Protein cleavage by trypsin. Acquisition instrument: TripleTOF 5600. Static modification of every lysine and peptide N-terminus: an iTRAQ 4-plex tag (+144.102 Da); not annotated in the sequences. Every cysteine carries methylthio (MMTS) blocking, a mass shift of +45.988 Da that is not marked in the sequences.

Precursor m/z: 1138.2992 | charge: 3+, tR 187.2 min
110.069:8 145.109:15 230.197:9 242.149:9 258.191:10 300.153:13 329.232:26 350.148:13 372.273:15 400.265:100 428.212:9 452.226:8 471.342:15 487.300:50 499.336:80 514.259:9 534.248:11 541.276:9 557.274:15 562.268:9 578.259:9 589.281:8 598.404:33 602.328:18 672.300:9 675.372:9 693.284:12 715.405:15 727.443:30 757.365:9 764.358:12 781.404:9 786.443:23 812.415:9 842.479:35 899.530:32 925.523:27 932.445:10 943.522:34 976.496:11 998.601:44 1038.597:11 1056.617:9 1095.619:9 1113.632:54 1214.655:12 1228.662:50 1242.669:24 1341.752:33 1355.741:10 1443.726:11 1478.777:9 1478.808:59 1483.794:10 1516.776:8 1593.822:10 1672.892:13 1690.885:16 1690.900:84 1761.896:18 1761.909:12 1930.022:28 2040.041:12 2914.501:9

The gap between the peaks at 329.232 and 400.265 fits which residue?
Gap of 71.033 observed, consistent with residue mass 71.037 for alanine (A).

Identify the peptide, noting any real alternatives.
IAAVVEDTLGELQPAAPDHLDDVLAIDQLAR, probability 90%

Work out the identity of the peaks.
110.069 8 Imm-H
145.109 15 tag ion
230.197 9 a1
242.149 9 int. LQ
258.191 10 b1
300.153 13 int. LGE
329.232 26 b2
350.148 13 int. PDH
372.273 15 a3
400.265 100 b3
428.212 9 int. GELQ
452.226 8 unknown
471.342 15 a4
487.300 50 y4
499.336 80 b4
514.259 9 unknown
534.248 11 unknown
541.276 9 unknown
557.274 15 unknown
562.268 9 unknown
578.259 9 int. PDHLD
589.281 8 unknown
598.404 33 b5
602.328 18 y5
672.300 9 unknown
675.372 9 unknown
693.284 12 int. PDHLDD
715.405 15 y6
727.443 30 b6
757.365 9 unknown
764.358 12 unknown
781.404 9 unknown
786.443 23 y7
812.415 9 unknown
842.479 35 b7
899.530 32 y8
925.523 27 b8-H2O
932.445 10 unknown
943.522 34 b8
976.496 11 unknown
998.601 44 y9
1038.597 11 b9-H2O
1056.617 9 b9
1095.619 9 b10-H2O
1113.632 54 b10
1214.655 12 unknown
1228.662 50 y11
1242.669 24 b11
1341.752 33 y12
1355.741 10 b12
1443.726 11 unknown
1478.777 9 unknown
1478.808 59 y13
1483.794 10 b13
1516.776 8 unknown
1593.822 10 y14
1672.892 13 y15-H2O
1690.885 16 y15
1690.900 84 unknown
1761.896 18 unknown
1761.909 12 y16
1930.022 28 y18
2040.041 12 y19-H2O
2914.501 9 y27

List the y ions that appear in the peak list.
y4, y5, y6, y7, y8, y9, y11, y12, y13, y14, y15, y16, y18 and y27.

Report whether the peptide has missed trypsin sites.
No.

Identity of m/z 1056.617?
m/z 1056.617: b9, the first 9 residues (IAAVVEDTL), charge 1+.